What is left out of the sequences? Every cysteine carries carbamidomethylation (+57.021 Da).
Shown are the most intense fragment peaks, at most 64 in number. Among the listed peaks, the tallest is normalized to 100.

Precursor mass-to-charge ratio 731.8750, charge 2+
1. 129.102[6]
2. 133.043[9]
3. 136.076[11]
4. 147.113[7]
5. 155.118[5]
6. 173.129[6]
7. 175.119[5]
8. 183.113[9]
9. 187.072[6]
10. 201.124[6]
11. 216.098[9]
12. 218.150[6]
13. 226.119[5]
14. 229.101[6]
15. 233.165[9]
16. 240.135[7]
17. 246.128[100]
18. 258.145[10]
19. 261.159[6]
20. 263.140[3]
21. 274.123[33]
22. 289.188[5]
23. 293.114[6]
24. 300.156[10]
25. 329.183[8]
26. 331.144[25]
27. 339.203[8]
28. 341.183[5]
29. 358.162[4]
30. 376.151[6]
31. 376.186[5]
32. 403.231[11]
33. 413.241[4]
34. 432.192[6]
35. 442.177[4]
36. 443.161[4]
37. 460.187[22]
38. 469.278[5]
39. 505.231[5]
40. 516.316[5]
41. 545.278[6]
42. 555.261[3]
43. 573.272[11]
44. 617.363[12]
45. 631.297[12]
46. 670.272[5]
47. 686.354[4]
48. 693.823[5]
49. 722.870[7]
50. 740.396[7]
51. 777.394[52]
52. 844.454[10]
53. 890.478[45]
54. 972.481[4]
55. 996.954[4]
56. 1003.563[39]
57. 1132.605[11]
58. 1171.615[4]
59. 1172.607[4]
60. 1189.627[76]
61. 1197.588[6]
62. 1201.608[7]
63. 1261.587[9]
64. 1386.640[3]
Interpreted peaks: 129.102: y1-H2O+ | 133.043: a1+ | 147.113: y1+ | 187.072: int GE | 201.124: y2-NH3+ | 218.150: y2+ | 246.128: a2+ | 274.123: b2+ | 289.188: y3+ | 300.156: int LGE | 329.183: int TLN | 331.144: b3+ | 403.231: y4+ | 413.241: int LGEL | 432.192: a4+ | 442.177: b4-H2O+ | 460.187: b4+ | 516.316: y5+ | 545.278: a5+ | 555.261: b5-H2O+ | 573.272: b5+ | 617.363: y6+ | 686.354: b6+ | 722.870: prec-H2O++ | 777.394: y7+ | 890.478: y8+ | 1003.563: y9+ | 1132.605: y10+ | 1171.615: y11-H2O+ | 1172.607: y11-NH3+ | 1189.627: y11+
Putative peptide: CLGELICTLNAAK
How sure: 99%
Runners-up: none found
Mods: only the fixed ones | Formula: C61H107N17O20S2 | Monoisotopic mass: 1461.7320 Da | Matched intensity: 72% | Bond coverage: 11 of 12 | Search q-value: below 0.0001 | Order taken from the database: C1-L2

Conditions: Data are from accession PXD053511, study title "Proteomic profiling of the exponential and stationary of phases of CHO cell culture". Source species: Cricetulus griseus. Conditions of this sample: strain: CHO-K1GS (non-antibody producing); material: cell pellet; medium: CD FortiCHO with 4 mM L-glutamine; treatment: cycloheximide before harvest; dose: 100 µg/ml for 5 min; time: 96 h (exponential phase). Proteins were digested with trypsin. MS instrument: Orbitrap Eclipse | fragmentation: HCD.